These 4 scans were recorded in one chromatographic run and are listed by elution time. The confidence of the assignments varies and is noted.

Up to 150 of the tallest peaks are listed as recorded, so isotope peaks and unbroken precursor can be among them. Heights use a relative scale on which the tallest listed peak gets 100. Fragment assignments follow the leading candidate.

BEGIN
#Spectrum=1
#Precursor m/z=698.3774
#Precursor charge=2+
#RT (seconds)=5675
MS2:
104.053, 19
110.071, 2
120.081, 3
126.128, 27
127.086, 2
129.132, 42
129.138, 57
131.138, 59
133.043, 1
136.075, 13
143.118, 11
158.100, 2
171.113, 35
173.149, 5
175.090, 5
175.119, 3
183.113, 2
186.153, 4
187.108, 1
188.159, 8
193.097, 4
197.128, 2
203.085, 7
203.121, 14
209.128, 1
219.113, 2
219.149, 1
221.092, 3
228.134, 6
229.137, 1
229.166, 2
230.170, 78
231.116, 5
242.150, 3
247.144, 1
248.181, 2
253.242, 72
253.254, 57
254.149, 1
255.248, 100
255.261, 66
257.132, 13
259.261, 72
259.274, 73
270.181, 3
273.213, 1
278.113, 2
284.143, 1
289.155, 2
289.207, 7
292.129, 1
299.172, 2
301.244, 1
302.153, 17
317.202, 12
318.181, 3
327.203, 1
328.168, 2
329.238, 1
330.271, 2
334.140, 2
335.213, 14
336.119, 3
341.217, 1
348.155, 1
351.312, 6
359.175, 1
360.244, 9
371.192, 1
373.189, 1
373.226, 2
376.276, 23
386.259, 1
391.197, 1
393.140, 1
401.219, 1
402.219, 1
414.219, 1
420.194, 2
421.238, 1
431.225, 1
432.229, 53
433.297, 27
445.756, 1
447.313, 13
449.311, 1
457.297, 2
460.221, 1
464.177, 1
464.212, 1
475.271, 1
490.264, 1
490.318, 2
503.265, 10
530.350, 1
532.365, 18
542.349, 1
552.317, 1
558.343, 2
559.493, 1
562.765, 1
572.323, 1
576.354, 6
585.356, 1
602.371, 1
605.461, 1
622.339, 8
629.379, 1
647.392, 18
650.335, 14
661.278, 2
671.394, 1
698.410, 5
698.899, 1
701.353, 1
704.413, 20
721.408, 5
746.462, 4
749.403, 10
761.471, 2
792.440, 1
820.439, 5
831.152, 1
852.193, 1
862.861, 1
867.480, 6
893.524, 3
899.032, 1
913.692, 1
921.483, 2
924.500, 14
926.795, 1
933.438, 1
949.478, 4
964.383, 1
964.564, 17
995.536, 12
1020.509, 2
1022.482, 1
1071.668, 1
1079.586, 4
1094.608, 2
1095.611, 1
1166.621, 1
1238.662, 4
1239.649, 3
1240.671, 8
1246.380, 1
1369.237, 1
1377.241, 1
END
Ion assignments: M immonium at 104.053 | reporter ion at 126.128 | reporter ion at 129.132 | reporter ion at 129.138 | reporter ion at 131.138 | Y immonium at 136.075 | a2 at 143.118 | b2 at 171.113 | int(VAG) at 228.134 | int(VAG) 13C at 229.137 | whole tag at 230.170 | int(GYG) at 278.113 | b3-H2O at 284.143 | int(AGY) at 292.129 | b3 at 302.153 | int(YGD) at 336.119 | int(MVAG) at 359.175 | int(AMVA) at 373.189 | a4 at 373.226 | y1 at 376.276 | int(VAGY) at 391.197 | int(GYGD) at 393.140 | b4 at 401.219 | b4 13C at 402.219 | y2 at 433.297 | y3 at 532.365 | y4-H2O at 629.379 | y4 at 647.392 | y5 at 704.413 | y6 at 867.480 | y7 at 924.500 | y8 at 995.536 | y9 at 1094.608 | y9 13C at 1095.611
Ranked matches:
1) VAMVAGYGDVGK[+229.1629] [high, 99%]
Formula: C59[13C]4H103N14[15N]O18S
Backbone bonds with an ion: 10 of 11
Precursor neutral mass: 1394.740 Da

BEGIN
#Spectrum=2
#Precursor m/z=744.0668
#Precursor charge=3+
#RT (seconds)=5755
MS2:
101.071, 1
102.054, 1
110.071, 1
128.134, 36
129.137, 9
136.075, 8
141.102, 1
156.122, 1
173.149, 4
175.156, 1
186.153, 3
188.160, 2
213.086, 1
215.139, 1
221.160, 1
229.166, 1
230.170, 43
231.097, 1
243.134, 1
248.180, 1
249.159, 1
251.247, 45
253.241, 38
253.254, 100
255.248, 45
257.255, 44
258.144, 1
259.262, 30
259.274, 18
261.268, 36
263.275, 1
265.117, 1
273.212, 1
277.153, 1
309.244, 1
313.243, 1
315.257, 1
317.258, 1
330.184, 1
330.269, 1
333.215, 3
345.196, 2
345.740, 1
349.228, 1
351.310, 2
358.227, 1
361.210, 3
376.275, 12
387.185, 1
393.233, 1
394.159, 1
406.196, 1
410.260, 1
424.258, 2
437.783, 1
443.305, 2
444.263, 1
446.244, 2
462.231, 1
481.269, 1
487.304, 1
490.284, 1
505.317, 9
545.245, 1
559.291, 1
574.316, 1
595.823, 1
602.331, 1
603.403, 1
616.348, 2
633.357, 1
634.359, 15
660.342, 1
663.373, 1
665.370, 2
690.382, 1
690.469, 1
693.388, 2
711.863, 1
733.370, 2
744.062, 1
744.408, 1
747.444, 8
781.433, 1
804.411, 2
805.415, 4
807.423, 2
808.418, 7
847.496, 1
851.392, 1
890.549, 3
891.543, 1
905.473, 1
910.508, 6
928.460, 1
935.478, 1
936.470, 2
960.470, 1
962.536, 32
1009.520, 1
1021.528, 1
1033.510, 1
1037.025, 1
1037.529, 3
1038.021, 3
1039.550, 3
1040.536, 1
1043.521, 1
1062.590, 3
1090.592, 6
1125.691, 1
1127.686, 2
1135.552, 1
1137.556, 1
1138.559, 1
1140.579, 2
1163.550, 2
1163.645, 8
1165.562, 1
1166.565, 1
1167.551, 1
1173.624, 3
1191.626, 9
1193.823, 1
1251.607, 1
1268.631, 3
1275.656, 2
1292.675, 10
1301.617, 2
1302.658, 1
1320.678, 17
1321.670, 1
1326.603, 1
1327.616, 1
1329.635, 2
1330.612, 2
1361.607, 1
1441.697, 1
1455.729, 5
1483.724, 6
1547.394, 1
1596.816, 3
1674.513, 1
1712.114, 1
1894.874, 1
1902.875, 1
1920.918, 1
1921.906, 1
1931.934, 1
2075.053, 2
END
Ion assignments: Q immonium at 101.071 | E immonium at 102.054 | reporter ion at 128.134 | reporter ion at 129.137 | Y immonium at 136.075 | whole tag at 230.170 | a1 at 333.215 | b1 at 361.210 | y1 at 376.275 | int(TEY) at 394.159 | int(EYL) at 406.196 | b3++ at 424.258 | y2-H2O at 487.304 | y2 at 505.317 | int(K[+229.1629]ED) at 602.331 | y3-H2O at 616.348 | y3 at 634.359 | a2 at 690.469 | b8-H2O++ at 733.370 | precursor+++ at 744.062 | y4 at 747.444 | b3 at 847.496 | y5 at 910.508 | y11++ at 935.478 | b4 at 962.536 | y6-H2O at 1021.528 | y6 at 1039.550 | b5 at 1090.592 | y7 at 1140.579 | a6 at 1163.645 | b6-H2O at 1173.624 | b6 at 1191.626 | y8-NH3 at 1251.607 | b7-H2O at 1302.658 | b7 at 1320.678 | b7 13C at 1321.670 | b8 at 1483.724 | b9 at 1596.816
Ranked matches:
1) [+229.1629]-MK[+229.1629]EDQTEYLEEK[+229.1629] [high, 99%]
Formula: C89[13C]12H163N18[15N]3O32S
Backbone bonds with an ion: 10 of 11
Precursor neutral mass: 2229.179 Da

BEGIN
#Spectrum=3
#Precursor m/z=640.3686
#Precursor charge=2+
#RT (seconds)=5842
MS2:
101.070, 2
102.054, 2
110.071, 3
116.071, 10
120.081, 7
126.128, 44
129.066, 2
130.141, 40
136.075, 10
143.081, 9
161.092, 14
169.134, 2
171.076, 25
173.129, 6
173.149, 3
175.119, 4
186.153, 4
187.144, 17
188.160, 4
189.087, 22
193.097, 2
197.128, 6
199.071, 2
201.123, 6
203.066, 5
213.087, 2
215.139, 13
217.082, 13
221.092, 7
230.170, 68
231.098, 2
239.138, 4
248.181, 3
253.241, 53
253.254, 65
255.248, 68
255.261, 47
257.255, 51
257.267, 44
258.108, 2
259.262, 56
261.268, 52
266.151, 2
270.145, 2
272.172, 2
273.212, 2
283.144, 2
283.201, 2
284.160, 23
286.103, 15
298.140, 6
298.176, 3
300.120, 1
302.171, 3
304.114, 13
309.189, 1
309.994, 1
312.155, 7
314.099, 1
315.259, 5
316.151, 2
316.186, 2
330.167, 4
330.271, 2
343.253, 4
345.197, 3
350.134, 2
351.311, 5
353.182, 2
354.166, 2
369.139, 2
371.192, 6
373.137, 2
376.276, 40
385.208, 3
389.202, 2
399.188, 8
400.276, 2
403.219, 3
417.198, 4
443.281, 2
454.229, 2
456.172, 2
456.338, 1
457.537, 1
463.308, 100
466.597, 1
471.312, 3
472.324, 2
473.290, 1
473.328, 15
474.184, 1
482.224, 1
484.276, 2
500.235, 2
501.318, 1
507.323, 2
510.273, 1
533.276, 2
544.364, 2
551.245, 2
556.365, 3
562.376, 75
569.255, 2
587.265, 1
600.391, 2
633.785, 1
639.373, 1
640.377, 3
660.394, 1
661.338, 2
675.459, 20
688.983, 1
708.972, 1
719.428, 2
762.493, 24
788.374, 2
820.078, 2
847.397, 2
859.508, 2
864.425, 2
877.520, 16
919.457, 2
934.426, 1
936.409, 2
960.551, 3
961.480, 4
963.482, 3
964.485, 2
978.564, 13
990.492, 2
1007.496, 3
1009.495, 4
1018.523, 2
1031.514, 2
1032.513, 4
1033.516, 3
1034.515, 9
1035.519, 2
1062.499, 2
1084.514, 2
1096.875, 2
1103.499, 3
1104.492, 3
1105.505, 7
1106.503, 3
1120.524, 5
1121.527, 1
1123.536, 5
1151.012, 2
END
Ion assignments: reporter ion at 126.128 | reporter ion at 130.141 | a2 at 161.092 | b2-H2O at 171.076 | b2 at 189.087 | whole tag at 230.170 | b3-H2O at 284.160 | int(TDS-H2O) at 286.103 | int(DSL-H2O) at 298.140 | int(TLT-H2O) at 298.176 | b3 at 302.171 | int(TDS) at 304.114 | int(LTD-H2O) at 312.155 | int(DSL) at 316.151 | int(TLT) at 316.186 | int(LTD) at 330.167 | y1 at 376.276 | b4-H2O at 385.208 | b4 at 403.219 | int(LTDS) at 417.198 | y2 at 463.308 | b5-H2O at 500.235 | y3-H2O at 544.364 | y3 at 562.376 | b6-H2O at 587.265 | y4 at 675.459 | y5 at 762.493 | y6-H2O at 859.508 | y6 at 877.520 | y7-H2O at 960.551 | y7 at 978.564
Ranked matches:
1) STLTDSLVSK[+229.1629] [high, 99%]
Formula: C52[13C]4H99N12[15N]O20
Backbone bonds with an ion: 8 of 9
Precursor neutral mass: 1278.723 Da

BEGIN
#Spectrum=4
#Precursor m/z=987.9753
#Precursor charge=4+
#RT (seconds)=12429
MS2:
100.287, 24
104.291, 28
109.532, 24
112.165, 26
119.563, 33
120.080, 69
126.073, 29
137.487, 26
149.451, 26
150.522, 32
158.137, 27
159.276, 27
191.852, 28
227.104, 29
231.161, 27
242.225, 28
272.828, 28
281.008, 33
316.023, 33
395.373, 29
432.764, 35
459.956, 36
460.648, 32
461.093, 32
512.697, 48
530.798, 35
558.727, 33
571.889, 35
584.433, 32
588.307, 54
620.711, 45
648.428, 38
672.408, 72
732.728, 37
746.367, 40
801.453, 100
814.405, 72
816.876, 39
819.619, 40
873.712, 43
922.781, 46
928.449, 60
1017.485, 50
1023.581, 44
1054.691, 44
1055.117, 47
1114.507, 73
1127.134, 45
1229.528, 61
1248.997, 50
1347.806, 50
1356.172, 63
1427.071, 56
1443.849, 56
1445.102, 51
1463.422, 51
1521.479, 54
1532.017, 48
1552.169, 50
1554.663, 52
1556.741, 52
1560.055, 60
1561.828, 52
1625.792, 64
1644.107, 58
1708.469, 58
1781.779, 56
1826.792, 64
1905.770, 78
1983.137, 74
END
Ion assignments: F immonium at 120.080 | y5 at 588.307 | b4 at 672.408 | b5 at 801.453 | y7 at 814.405 | y8 at 928.449 | y10 at 1114.507 | y11 at 1229.528
Ranked matches:
1) [+229.1629]-ELLSEFGFDGDNAPVIC[+57.0215]GSALNALN[+0.9840]GENPELGENR [low, 60%]
Precursor neutral mass: 3947.872 Da

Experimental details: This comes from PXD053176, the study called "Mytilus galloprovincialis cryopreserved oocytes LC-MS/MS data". The material is from Mytilus galloprovincialis. Sample details: material: oocytes; multiplexed conditions: seawater control, DMSO 1.5 M, ethylene glycol 1.5 M, each cryoprotectant with flash freezing or monitored slow freezing; fraction: 3. Proteolytic enzyme: trypsin. These spectra were measured on LTQ Orbitrap Elite.